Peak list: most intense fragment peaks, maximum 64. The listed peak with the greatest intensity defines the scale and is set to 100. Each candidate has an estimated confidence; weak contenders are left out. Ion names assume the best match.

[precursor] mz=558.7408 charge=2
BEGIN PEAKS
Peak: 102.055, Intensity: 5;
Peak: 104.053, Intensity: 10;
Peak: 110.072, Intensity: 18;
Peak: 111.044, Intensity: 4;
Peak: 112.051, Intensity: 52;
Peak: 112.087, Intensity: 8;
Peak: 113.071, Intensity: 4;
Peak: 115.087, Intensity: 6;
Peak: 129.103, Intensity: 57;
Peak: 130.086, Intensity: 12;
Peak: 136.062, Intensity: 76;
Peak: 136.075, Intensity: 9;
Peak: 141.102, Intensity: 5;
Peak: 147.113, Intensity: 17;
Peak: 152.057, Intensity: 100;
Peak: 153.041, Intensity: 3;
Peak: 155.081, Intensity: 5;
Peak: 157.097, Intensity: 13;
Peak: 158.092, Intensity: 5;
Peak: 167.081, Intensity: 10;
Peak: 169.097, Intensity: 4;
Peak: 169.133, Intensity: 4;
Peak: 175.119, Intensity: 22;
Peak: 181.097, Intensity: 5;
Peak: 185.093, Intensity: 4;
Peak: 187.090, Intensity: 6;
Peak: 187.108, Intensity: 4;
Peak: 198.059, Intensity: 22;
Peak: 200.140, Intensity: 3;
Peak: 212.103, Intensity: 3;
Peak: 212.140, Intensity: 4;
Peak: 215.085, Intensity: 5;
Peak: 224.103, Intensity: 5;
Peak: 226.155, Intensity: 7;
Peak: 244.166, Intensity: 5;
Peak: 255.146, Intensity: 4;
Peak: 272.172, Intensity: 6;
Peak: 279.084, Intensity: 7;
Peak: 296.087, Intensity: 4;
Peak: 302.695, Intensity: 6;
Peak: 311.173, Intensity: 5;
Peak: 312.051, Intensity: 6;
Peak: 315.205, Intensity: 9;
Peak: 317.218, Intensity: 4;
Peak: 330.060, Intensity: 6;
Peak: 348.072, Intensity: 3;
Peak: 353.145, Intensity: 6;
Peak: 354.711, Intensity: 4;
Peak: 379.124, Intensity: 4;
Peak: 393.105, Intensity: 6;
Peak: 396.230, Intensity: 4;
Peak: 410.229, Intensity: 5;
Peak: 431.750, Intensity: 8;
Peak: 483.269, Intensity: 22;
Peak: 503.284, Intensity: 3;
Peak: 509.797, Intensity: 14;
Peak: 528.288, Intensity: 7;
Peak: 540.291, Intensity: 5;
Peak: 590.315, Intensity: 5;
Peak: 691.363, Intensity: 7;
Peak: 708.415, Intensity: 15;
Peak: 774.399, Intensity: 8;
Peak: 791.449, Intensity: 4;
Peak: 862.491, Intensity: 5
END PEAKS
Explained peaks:
102.055  imm E
104.053  imm M
129.103  y1-H2O+
130.086  y1-NH3+
147.113  y1+
215.085  b2-CH4SO+
279.084  b2+
317.218  y3+
503.284  y5+
590.315  y6+
691.363  y7+
774.399  y8-CH4SO+
Putative peptide: M[Oxidation]MM[Oxidation]TSGEAVK [leaning] / MM[Oxidation]M[Oxidation]TSGEAVK [doubtful]
Protein's organism: Neurospora crassa
Precursor neutral mass: 1115.467 Da

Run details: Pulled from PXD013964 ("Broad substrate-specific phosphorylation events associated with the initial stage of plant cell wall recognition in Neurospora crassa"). Organism(s): Neurospora crassa. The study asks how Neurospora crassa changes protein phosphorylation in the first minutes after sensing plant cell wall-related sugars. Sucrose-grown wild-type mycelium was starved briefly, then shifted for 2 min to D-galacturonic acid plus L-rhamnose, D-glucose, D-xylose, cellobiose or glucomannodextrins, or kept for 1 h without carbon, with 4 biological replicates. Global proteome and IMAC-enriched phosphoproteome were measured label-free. For digestion, trypsin was used. MS used: Q Exactive.